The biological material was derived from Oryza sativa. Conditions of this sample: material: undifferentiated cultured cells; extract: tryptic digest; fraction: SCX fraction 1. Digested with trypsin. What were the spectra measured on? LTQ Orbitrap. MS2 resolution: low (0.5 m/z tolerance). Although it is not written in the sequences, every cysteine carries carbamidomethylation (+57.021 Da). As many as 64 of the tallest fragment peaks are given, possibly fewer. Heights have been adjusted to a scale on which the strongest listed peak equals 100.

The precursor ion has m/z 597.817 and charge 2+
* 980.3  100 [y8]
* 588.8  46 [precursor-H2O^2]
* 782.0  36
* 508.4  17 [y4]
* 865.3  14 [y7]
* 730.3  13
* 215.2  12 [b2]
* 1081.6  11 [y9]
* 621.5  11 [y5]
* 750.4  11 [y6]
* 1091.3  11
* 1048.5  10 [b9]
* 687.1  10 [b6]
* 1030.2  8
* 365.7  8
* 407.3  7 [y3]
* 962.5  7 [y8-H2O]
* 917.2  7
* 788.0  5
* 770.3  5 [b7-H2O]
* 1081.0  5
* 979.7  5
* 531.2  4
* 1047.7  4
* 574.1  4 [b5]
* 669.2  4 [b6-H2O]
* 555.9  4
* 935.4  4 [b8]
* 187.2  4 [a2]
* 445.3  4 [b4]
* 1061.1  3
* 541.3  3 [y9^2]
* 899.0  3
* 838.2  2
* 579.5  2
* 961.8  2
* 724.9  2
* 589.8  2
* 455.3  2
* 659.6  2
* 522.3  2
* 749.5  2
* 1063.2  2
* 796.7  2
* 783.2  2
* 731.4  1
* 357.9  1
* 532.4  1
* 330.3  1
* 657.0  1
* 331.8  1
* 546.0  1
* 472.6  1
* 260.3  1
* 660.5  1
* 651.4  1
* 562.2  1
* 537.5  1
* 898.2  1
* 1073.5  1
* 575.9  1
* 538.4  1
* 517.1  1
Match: LTDDEITFIK
Probability: 99%
Modified residues: none; Backbone bonds with an ion: 9 of 9; Observed mass: 1193.619 Da; Residues the ladder does not order: none